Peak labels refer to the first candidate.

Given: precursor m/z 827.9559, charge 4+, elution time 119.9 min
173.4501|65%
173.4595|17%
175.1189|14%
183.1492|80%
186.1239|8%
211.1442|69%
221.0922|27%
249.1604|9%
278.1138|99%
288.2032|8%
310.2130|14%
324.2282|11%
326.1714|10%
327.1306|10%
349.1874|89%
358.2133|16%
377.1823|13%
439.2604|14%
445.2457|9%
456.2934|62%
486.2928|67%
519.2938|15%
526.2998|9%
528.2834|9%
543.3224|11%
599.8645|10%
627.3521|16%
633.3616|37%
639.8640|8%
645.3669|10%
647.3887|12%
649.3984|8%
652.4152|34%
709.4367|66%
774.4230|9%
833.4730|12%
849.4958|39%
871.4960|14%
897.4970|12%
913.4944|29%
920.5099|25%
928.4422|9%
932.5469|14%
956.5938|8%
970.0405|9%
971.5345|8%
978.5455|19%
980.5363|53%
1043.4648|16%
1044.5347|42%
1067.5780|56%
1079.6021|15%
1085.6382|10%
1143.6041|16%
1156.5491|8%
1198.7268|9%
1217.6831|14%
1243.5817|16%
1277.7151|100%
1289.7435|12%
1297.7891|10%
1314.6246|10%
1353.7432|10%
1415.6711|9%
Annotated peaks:
mz,ion
175.1189,y1
288.2032,y2
310.2130,internal-PLV
326.1714,internal-DPL
456.2934,y4
519.2938,b4
543.3224,b9++
599.8645,b10++
647.3887,b5
649.3984,b11++
652.4152,y6
709.4367,y7
849.4958,y9-CH4SO
871.4960,b17++
913.4944,y9
956.5938,b8
970.0405,b19-NH3++
978.5455,b19++
980.5363,y10-CH4SO
1044.5347,y10
1079.6021,y11-CH4SO
1085.6382,b9
1143.6041,y11
1198.7268,b10
1289.7435,y13-CH4SO
1297.7891,b11
1353.7432,y13
ID: KYNLKPLVEIVATGTGGVDPLVMGM[Oxidation]GPVPAIR - favoured; KYNLKPLVEIVATGTGGVDPLVM[Oxidation]GMGPVPAIR - outside chance
Positional isomers that this scan does not fully resolve.
Taxon: Fusobacterium nucleatum; Measured neutral mass: 3307.794 Da
Apparently also in the isolation window: YGGVPIFSTVFPIEK/2 at m/z 827.45, with b2 221.0922, b3 278.1138, b4 377.1823, y4 486.2928, y5 633.3616, y7 833.4730, y8 920.5099, y9 1067.5780, y11 1277.7151

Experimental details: Taxon: Fusobacterium nucleatum subsp. nucleatum ATCC 23726. The sample: strain: ATCC 23726; material: cells; genome: NZ_CP028109.1. Enzyme used for proteolysis: trypsin. The instrument was Orbitrap Fusion, and the fragmentation method was HCD.